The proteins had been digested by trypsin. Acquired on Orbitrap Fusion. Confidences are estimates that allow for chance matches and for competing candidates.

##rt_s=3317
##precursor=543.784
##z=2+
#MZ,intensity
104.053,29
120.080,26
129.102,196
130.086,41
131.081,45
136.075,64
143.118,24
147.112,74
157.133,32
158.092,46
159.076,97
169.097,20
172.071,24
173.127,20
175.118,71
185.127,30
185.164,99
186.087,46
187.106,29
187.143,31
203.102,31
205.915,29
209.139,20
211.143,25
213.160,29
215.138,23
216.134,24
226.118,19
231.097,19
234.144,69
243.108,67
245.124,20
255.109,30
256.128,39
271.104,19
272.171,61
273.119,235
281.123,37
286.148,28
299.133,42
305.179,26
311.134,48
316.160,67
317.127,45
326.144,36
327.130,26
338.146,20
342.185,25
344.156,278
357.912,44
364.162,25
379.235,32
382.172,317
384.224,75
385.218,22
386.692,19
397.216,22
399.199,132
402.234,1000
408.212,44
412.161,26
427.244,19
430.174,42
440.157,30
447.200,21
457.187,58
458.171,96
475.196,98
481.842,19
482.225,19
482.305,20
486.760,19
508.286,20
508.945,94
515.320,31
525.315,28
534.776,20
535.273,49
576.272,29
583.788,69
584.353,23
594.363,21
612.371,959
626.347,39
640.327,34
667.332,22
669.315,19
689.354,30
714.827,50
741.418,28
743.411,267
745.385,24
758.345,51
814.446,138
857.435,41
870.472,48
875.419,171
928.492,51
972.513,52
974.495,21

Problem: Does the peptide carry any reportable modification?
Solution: No, none.

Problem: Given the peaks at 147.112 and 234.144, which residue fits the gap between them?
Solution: Observed difference: 87.032. Matching residue: serine (S). Residue mass: 87.032.

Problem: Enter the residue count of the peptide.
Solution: Its length is 11 residues.

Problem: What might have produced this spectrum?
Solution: TGNAMPIPASK 99%

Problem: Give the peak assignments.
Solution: 104.053: M immonium, 129.102: y1-H2O, 130.086: y1-NH3, 131.081: a2, 147.112: y1, 158.092: internal NA-CO, 159.076: b2, 169.097: internal PA, 172.071: internal GN, 186.087: internal NA, 211.143: internal PI, 216.134: y2-H2O, 234.144: y2, 243.108: internal GNA, 245.124: a3, 255.109: b3-H2O, 256.128: internal PAS, 273.119: b3, 305.179: y3, 316.160: a4, 317.127: internal NAM, 326.144: b4-H2O, 327.130: b4-NH3, 342.185: internal MPI, 344.156: b4, 379.235: internal PIPA, 384.224: y4-H2O, 402.234: y4, 447.200: a5, 457.187: b5-H2O, 458.171: b5-NH3, 475.196: b5, 515.320: y5, 534.776: prec-H2O^2, 535.273: prec-NH3^2, 594.363: y6-H2O, 612.371: y6, 743.411: y7, 814.446: y8, 928.492: y9

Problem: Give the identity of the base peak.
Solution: Peak m/z 402.234 -> y4: the last 4 residues (PASK), charge 1+.

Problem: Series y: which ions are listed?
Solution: y1, y2, y3, y4, y5, y6, y7, y8 and y9.

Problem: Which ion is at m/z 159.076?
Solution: You are looking at b2 at m/z 159.076, which corresponds to the first 2 residues (TG), charge 1+.